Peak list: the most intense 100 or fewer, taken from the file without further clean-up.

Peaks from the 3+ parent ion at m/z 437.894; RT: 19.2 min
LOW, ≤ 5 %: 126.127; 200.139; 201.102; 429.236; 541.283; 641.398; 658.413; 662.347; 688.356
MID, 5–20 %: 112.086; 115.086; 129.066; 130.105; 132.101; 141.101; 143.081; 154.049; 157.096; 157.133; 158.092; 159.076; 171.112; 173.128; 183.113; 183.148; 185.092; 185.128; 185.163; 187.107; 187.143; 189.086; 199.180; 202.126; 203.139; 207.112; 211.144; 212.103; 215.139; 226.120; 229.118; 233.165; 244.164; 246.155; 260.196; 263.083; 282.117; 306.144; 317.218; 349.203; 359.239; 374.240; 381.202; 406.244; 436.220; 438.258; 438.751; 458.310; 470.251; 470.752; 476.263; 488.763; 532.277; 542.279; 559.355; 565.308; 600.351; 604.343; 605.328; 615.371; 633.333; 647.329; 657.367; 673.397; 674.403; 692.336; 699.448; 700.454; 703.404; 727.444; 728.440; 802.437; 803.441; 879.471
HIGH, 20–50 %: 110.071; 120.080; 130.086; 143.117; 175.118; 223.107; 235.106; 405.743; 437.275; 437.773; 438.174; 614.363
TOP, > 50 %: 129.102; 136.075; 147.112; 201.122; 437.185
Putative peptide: DLGSHENTVLAR
Reliability: 0.99
Modified residues: none; Formula: C54H90N18O20; Theoretical neutral mass: 1310.6579 Da; Intensity explained: 19%; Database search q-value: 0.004; Precursor neutral mass: 1310.660 Da; Specificity: one end was not made by the enzyme; Residues whose order the peaks leave open: D1-L2, G3-S4
Fragment matches:
mz,ion
110.071,imm. H
112.086,imm. R-17
158.092,y1-17
175.118,y1
201.122,a2
202.126,a2 isotope
229.118,b2
246.155,y2
359.239,y3
458.310,y4
470.251,y8^2
470.752,y8^2 isotope
542.279,y10^2
559.355,y5
673.397,y6
674.403,y6 isotope
802.437,y7
803.441,y7 isotope

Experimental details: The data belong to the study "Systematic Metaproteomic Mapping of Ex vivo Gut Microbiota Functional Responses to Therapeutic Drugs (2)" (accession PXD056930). Proteins were proteolysed with trypsin. Fragmentation: HCD; instrument: Orbitrap Exploris 480.